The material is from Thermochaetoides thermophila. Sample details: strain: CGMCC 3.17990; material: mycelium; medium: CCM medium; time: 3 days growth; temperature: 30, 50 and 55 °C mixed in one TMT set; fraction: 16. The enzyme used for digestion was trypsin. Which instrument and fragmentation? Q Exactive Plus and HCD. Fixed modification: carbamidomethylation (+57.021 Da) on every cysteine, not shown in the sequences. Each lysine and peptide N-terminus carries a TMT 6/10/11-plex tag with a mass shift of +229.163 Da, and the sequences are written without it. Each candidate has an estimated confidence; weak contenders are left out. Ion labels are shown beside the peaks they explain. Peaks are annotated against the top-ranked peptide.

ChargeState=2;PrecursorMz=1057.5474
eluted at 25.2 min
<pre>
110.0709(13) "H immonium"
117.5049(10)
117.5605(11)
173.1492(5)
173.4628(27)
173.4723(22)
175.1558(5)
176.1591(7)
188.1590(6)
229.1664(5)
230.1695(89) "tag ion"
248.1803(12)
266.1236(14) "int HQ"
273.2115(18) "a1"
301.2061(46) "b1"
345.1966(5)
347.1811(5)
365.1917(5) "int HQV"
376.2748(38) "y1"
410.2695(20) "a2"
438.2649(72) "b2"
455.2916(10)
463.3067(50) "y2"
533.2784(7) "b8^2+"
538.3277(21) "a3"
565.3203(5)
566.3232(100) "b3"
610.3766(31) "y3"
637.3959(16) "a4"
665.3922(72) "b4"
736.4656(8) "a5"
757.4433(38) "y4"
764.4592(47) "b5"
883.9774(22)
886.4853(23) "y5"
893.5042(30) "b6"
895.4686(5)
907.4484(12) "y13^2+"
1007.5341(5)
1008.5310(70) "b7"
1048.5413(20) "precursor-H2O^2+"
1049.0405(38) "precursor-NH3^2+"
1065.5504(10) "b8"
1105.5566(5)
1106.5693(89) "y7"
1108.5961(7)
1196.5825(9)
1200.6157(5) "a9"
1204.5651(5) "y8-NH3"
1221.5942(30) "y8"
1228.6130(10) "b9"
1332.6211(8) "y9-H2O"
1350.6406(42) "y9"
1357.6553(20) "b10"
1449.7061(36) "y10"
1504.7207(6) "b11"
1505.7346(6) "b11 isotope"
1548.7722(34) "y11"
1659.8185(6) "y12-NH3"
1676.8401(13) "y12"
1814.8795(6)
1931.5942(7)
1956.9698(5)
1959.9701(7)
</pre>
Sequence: AHQVVEDGYEFFSK, probability 99%
Mods: only the fixed ones | Molecular formula: C92[13C]8H146N20[15N]2O28 | Precursor error: -3.9 ppm | Backbone bonds with an ion: 13 of 13 | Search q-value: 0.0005 | From protein: Serine/threonine-protein phosphatase (CTHT_0069360, G0SHA9) | Position in protein: 247-260